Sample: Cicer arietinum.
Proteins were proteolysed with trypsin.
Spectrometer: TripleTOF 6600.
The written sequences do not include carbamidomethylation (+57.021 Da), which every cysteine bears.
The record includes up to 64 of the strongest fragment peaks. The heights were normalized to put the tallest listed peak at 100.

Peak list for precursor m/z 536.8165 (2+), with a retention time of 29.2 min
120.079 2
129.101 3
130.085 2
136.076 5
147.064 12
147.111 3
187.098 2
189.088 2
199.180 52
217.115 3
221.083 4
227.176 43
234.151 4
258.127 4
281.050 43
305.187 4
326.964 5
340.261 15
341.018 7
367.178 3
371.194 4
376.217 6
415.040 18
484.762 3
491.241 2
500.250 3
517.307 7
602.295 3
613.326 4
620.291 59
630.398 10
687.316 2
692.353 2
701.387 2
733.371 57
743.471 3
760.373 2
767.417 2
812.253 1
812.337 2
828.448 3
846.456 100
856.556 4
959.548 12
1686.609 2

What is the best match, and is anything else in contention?
LLLLEDAASK
Reliability: 0.99
Lower-ranked matches: none found

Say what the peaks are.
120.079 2 unknown
129.101 3 y1-H2O
130.085 2 y1-NH3
136.076 5 unknown
147.064 12 unknown
147.111 3 y1
187.098 2 unknown
189.088 2 unknown
199.180 52 a2
217.115 3 y2-NH3
221.083 4 unknown
227.176 43 b2
234.151 4 unknown
258.127 4 unknown
281.050 43 unknown
305.187 4 y3
326.964 5 unknown
340.261 15 b3
341.018 7 unknown
367.178 3 unknown
371.194 4 unknown
376.217 6 y4
415.040 18 unknown
484.762 3 unknown
491.241 2 y5
500.250 3 unknown
517.307 7 unknown
602.295 3 unknown
613.326 4 unknown
620.291 59 y6
630.398 10 unknown
687.316 2 unknown
692.353 2 unknown
701.387 2 unknown
733.371 57 y7
743.471 3 unknown
760.373 2 unknown
767.417 2 unknown
812.253 1 unknown
812.337 2 unknown
828.448 3 y8-H2O
846.456 100 y8
856.556 4 unknown
959.548 12 y9
1686.609 2 unknown

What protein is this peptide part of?
BAG family molecular chaperone regulator 4 isoform X1 (LOC101497699, A0A1S2XRH8), residues 109 to 118.

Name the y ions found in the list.
y1, y3, y4, y5, y6, y7, y8 and y9.

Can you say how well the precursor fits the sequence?
Referenced to the computed m/z of 536.8161, the error is +0.8 ppm.

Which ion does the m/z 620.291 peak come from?
At m/z 620.291: y6, corresponding to the last 6 residues (EDAASK), charge 1+.